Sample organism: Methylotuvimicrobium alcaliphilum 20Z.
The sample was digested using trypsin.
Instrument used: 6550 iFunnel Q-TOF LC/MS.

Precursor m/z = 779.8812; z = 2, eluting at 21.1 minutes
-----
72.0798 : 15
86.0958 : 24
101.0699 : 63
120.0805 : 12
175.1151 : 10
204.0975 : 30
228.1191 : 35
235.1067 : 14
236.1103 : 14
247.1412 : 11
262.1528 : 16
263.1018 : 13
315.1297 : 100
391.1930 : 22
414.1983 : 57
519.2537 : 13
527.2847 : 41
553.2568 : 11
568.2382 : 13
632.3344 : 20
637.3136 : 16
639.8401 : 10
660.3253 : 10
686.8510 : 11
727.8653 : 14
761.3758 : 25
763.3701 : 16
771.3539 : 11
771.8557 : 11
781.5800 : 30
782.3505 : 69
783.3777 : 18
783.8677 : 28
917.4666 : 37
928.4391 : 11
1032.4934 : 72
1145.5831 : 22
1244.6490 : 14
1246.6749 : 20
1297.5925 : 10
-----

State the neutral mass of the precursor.
The calculation (m/z − 1.00728) × 2 returns 1557.748 Da.

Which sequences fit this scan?
DAQVIDGVEIQESR (good, 90%)

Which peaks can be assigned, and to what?
- imm. V, 72.0798
- imm. L/I, 86.0958
- imm. Q, 101.0699
- y2+, 262.1528
- b3+, 315.1297
- y3+, 391.1930
- b4+, 414.1983
- y4+, 519.2537
- b5+, 527.2847
- y5+, 632.3344
- y12++, 686.8510
- y6+, 761.3758
- y8+, 917.4666
- y9+, 1032.4934
- y10+, 1145.5831
- y11+, 1244.6490

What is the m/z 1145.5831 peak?
The signal at m/z 1145.5831 is annotated y10+: the last 10 residues (IDGVEIQESR), charge 1+.